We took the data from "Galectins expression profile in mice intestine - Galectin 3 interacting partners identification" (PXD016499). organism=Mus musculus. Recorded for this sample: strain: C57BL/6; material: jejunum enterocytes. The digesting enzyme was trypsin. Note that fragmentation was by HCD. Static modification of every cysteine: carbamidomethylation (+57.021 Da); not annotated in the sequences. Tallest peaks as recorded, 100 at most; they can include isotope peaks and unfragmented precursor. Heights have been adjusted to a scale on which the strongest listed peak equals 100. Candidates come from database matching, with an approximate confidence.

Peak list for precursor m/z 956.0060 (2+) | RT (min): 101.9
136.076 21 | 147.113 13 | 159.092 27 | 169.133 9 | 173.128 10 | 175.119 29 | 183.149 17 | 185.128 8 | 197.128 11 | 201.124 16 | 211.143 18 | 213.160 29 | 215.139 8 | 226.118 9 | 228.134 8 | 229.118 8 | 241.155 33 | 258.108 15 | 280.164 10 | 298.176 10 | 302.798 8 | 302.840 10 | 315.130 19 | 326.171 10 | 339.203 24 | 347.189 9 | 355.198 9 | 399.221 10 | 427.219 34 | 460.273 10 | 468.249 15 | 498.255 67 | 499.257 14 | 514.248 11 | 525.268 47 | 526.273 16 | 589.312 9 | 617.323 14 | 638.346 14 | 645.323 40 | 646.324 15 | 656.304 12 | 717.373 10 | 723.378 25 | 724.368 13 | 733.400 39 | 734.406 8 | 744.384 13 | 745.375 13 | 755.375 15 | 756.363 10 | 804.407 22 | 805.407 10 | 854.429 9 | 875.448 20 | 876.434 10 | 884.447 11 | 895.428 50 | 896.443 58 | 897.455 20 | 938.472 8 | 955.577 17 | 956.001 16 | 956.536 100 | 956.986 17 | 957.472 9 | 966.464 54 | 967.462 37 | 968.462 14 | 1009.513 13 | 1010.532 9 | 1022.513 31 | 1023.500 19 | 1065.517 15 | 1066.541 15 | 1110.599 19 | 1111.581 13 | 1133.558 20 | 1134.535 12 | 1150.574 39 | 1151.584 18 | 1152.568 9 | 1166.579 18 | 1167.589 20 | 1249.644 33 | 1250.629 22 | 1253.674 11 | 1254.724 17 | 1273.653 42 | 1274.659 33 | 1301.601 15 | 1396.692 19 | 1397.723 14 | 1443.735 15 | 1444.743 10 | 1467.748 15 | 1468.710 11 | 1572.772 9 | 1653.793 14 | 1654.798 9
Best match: (+26)-LAQEGIYTLYPFINSR (0.90)
PTMs: an acetaldehyde adduct on the N-terminus | Monoisotopic mass: 1909.9938 Da | Mass error: +1.9 ppm | Bond coverage: 8 of 15 | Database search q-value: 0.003 | Observed mass: 1909.997 Da | Order taken from the database: L1-A2, T8-Y10, P11-S15
Fragment annotation: 175.119 -> y1; 733.400 -> y6; 1110.599 -> y9; 1273.653 -> y10; 1443.735 -> y12; 211.143 -> b2; 339.203 -> b3; 468.249 -> b4; 525.268 -> b5; 638.346 -> b6; 884.447 -> b8-H2O; 183.149 -> a2; 956.001 -> prec++; 136.076 -> Y immonium; 526.273 -> b5 isotope; 734.406 -> y6 isotope; 1274.659 -> y10 isotope; 1444.743 -> y12 isotope